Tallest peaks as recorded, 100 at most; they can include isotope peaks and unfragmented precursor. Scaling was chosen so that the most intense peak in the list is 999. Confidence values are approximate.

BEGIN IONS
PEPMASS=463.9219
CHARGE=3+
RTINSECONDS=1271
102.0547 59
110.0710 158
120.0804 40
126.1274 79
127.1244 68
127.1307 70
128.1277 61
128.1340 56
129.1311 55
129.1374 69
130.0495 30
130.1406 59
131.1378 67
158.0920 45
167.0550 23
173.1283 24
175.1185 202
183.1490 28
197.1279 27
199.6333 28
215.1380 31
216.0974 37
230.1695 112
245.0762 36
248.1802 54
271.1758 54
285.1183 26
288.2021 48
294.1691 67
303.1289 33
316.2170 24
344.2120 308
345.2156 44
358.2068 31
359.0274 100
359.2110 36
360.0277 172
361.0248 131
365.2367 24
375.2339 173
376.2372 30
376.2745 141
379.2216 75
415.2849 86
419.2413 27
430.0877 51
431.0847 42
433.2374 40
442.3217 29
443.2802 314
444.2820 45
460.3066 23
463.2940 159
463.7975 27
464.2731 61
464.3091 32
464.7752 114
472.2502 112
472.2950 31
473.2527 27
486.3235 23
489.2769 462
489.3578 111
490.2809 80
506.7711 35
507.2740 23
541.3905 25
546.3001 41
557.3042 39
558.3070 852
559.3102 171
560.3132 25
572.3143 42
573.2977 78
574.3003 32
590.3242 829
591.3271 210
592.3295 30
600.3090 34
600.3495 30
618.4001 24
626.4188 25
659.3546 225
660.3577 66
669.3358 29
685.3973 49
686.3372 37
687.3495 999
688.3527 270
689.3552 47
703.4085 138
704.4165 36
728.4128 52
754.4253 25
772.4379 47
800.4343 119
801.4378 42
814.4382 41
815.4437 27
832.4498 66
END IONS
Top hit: (+229.16)-NVDELTNSLR [secure]
Elemental formula: C55[13C]4H101N16[15N]O21 | Matched intensity: 77% | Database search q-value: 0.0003 | Taxon: Chaetomium thermophilum | Neutral mass: 1388.744 Da
What each peak is: 687.3495 is b4, 558.3070 is b3, 590.3242 is y5, 489.2769 is y4, 443.2802 is b2, 344.2120 is b1, 688.3527 is b4 isotope, 659.3546 is a4, 591.3271 is y5 isotope, 175.1185 is y1, 375.2339 is y3, 559.3102 is b3 isotope, 703.4085 is y6, 800.4343 is b5, 230.1695 is cleaved tag, 472.2502 is y4-NH3, 415.2849 is a2, 490.2809 is y4 isotope, 126.1274 is reporter, 573.2977 is y5-NH3, 127.1307 is reporter, 129.1374 is reporter, 127.1244 is reporter, 131.1378 is reporter, 660.3577 is a4 isotope, 832.4498 is y7, 128.1277 is reporter, 130.1406 is reporter, 102.0547 is imm(E), 128.1340 is reporter, 129.1311 is reporter, 271.1758 is y2-NH3, 685.3973 is y6-H2O, 288.2021 is y2, 689.3552 is b4 2nd isotope, 772.4379 is a5, 444.2820 is b2 isotope, 158.0920 is y1-NH3, 345.2156 is b1 isotope, 801.4378 is b5 isotope, 572.3143 is y5-H2O, 814.4382 is y7-H2O, 216.0974 is int(TN), 245.0762 is int(DE), 704.4165 is y6 isotope, 303.1289 is int(TNS), 574.3003 is y5-NH3 isotope, 358.2068 is y3-NH3, 215.1380 is int(LT), 592.3295 is y5 2nd isotope, 376.2372 is y3 isotope, 669.3358 is b4-H2O, 815.4437 is y7-H2O isotope, 197.1279 is int(LT-H2O), 473.2527 is y4-NH3 isotope, 285.1183 is int(TNS-H2O), 560.3132 is b3 2nd isotope, 316.2170 is a1

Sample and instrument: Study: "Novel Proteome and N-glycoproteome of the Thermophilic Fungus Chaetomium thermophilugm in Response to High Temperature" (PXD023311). Sample source (organism): Thermochaetoides thermophila. The sample was digested using trypsin. MS instrument: Q Exactive Plus | fragmentation: HCD.